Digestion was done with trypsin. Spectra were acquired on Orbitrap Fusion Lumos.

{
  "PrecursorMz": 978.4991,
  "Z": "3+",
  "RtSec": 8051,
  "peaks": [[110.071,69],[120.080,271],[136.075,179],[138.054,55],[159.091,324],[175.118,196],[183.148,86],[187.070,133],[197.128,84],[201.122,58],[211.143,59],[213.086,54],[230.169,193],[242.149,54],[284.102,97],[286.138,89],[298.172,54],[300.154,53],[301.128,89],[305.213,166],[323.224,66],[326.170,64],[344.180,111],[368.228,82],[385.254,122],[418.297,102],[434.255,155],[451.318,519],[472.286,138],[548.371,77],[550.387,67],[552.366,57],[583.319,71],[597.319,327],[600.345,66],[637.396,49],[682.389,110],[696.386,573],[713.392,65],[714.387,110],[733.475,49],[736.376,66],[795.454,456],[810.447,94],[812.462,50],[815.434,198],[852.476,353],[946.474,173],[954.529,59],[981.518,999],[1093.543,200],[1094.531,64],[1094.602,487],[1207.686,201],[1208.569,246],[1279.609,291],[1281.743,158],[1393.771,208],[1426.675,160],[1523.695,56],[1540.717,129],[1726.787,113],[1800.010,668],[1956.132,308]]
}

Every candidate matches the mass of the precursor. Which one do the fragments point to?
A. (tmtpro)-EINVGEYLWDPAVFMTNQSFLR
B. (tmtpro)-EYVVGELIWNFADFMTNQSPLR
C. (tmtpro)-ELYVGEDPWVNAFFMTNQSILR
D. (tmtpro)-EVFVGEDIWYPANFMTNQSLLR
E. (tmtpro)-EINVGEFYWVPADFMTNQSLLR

B, (tmtpro)-EYVVGELIWNFADFMTNQSPLR. Count the b and y ions that match: 2 for A, 22 for B, 2 for C, 2 for D and 2 for E.

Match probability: 99%
Identified fragments: imm F at 120.080 | imm Y at 136.075 | imm W at 159.091 | y1+ at 175.118 | internal-PL-CO at 183.148 | internal-GE at 187.070 | internal-PL at 211.143 | internal-VGE at 286.138 | internal-GEL at 300.154 | internal-WN at 301.128 | tag ion at 305.213 | y3-NH3+ at 368.228 | y3+ at 385.254 | b1+ at 434.255 | y4+ at 472.286 | y5-NH3+ at 583.319 | b2+ at 597.319 | y5+ at 600.345 | b3+ at 696.386 | y6+ at 714.387 | b4+ at 795.454 | y7+ at 815.434 | b5+ at 852.476 | y8+ at 946.474 | b6+ at 981.518 | y9+ at 1093.543 | b7+ at 1094.602 | b8+ at 1207.686 | y10+ at 1208.569 | y11+ at 1279.609 | b9+ at 1393.771 | y12+ at 1426.675 | y13-NH3+ at 1523.695 | y13+ at 1540.717 | y14+ at 1726.787